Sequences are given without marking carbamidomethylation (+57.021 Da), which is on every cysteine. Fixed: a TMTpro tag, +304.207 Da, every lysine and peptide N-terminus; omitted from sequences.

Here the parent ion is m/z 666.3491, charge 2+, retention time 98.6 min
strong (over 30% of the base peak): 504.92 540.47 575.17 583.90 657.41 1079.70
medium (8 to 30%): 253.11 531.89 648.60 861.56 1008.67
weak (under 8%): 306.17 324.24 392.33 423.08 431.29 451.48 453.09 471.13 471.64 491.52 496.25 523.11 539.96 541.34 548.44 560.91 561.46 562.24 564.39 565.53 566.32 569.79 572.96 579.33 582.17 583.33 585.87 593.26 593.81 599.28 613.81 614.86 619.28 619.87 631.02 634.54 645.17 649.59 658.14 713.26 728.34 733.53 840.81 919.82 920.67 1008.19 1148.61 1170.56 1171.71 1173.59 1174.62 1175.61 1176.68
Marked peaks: 253.11 y(2); 324.24 y(3); 599.28 y(5); 713.26 y(6); 392.33 b(1); 619.28 b(3); 733.53 b(4); 861.56 b(5); 1008.67 b(6); 1079.70 b(7); 306.17 y(3)-H2O; 657.41 precursor-H2O++
Peptide candidates:
- SLNNQFASF (prob. 99%)
Error: -0.4 ppm
Bonds covered: 6 of 8
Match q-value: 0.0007
Measured neutral mass: 1330.684 Da

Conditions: Sample: Mus musculus. Experimental condition: material: retina; mixed conditions: nine mouse strains at 4, 12 and 18 months, both sexes, plus pooled carrier channel. Digestion was done with trypsin. How were the spectra acquired? On Orbitrap Eclipse, using CID. MS2 resolution: low (0.5 m/z tolerance).